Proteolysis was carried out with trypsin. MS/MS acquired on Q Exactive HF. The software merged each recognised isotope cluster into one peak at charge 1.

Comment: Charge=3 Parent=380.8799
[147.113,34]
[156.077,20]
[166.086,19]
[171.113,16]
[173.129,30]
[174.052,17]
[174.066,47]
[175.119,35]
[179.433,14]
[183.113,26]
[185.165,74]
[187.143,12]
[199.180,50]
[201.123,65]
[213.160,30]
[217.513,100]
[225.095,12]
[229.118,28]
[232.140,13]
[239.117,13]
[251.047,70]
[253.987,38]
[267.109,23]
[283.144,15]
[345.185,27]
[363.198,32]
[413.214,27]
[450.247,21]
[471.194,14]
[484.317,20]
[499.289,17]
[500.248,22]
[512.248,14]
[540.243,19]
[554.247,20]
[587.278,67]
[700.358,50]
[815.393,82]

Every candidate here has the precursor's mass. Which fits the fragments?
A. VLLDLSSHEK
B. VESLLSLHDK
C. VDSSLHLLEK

A, namely VLLDLSSHEK. Number of matched b and y ions: 7 for A, 2 for B and 1 for C.

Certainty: 99%
Annotated peaks:
147.113  y1
185.165  a2
213.160  b2
413.214  y3
500.248  y4
587.278  y5
700.358  y6
815.393  y7